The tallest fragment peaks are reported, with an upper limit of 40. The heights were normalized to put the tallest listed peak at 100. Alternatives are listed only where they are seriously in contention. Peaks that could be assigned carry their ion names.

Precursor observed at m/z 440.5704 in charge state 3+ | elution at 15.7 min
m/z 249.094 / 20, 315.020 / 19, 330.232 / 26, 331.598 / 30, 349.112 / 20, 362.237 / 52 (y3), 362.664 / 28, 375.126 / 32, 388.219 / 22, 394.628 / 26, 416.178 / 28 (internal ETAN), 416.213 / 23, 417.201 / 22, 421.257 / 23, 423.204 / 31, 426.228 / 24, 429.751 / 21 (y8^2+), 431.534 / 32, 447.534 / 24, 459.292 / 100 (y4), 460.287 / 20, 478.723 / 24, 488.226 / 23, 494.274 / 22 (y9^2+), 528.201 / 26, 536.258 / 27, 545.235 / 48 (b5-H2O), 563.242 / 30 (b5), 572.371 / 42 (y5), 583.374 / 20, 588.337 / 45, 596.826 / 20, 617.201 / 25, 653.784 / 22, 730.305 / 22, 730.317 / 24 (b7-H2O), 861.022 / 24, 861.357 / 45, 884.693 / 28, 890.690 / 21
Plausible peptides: {"QGFETANLPSKK": "99%"}
Elemental formula: C58H94N16O19
Calculated monoisotopic mass: 1318.6881 Da
Mass error: +1.0 ppm
Backbone bonds with an ion: 6 of 11
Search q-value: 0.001

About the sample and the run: Source instrument: timsTOF Pro.